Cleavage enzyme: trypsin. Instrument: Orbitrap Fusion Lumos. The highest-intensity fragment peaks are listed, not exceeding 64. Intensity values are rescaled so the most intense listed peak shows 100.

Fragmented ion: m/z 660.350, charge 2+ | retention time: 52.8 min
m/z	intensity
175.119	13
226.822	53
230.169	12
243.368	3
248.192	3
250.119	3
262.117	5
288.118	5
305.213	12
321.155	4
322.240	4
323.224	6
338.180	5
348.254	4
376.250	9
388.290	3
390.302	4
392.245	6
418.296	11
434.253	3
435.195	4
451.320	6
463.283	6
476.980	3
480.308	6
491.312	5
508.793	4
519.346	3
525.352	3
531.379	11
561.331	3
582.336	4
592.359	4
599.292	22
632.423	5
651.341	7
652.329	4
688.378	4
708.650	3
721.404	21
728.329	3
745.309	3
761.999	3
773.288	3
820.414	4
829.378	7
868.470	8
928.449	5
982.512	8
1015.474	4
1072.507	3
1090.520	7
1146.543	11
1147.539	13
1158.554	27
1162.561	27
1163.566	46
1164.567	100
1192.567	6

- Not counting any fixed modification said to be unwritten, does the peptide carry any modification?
  Yes, it is modified: a TMTpro tag on the N-terminus.

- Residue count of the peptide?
  8 amino acid residues.

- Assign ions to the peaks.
  y1 175.12, y2 338.18, y4 599.29, y5 728.33, y6 829.38, y7 928.45, b1 392.25, b2 491.31, b3 592.36, b4 721.40, b5 868.47, b6 982.51, y2-NH3 321.16, y3-NH3 435.20, parent-H2O^2 651.34, whole tag 305.21

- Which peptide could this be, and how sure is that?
  (+304.21)-SVTEFNYR [confident]

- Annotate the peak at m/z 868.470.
  The identity of the m/z 868.470 peak is b5: the first 5 residues (SVTEF), charge 1+.

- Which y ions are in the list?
  y1, y2, y4, y5, y6 and y7.

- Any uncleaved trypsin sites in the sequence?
  There are none.